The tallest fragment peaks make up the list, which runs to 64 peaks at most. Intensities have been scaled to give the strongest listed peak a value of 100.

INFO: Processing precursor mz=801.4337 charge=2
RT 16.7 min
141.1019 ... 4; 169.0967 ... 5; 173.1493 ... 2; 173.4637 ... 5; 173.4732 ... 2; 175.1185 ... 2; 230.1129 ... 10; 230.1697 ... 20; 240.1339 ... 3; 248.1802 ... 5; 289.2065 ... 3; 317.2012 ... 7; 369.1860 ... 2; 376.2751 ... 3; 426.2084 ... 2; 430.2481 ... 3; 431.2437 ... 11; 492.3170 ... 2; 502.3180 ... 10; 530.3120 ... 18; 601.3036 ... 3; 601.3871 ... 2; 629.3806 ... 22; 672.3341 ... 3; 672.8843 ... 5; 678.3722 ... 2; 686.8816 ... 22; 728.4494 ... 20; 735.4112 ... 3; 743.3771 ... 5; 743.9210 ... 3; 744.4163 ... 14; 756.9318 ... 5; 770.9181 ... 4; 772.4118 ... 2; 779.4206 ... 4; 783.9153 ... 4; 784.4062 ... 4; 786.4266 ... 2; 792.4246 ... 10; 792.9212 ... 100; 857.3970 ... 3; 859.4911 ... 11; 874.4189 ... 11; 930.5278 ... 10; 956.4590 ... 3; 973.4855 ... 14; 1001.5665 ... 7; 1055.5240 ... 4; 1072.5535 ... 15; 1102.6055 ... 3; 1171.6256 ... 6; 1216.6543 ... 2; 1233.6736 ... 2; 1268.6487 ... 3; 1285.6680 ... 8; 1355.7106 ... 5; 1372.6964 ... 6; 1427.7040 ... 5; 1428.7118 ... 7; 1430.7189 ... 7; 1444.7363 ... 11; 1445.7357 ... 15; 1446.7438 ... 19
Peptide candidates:
1. [TMT6plex]-SNVVVMAATNRPN, probability 99%
PTMs: a TMT 6/10/11-plex tag on the N-terminus | Precursor error: -1.9 ppm | Cleavages seen: 12 of 12 | Taxon: Chaetomium thermophilum
Interpreted peaks: y2 (230.1129) | whole tag (230.1697) | a1 (289.2065) | b1 (317.2012) | y3-NH3 (369.1860) | b2 (431.2437) | a3 (502.3180) | b3 (530.3120) | y5 (601.3036) | a4 (601.3871) | b4 (629.3806) | y6 (672.3341) | b11-NH3^2 (678.3722) | b11^2 (686.8816) | b5 (728.4494) | b12^2 (735.4112) | y7 (743.3771) | p-H2O^2 (792.4246) | p-NH3^2 (792.9212) | y8-NH3 (857.3970) | b6 (859.4911) | y8 (874.4189) | b7 (930.5278) | y9-NH3 (956.4590) | y9 (973.4855) | b8 (1001.5665) | y10-NH3 (1055.5240) | y10 (1072.5535) | b9 (1102.6055) | y11 (1171.6256) | b10 (1216.6543) | y12-NH3 (1268.6487) | y12 (1285.6680)

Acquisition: This one is from Thermochaetoides thermophila. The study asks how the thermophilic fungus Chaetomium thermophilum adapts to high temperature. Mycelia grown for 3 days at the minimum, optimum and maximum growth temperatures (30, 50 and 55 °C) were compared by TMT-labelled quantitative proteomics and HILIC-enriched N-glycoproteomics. The sample: strain: CGMCC 3.17990; material: mycelium; medium: CCM medium; time: 3 days growth; temperature: 30, 50 and 55 °C mixed in one TMT set; fraction: 6. The digesting enzyme was trypsin. Mass spectrometer: Q Exactive Plus. Fragmentation method: HCD.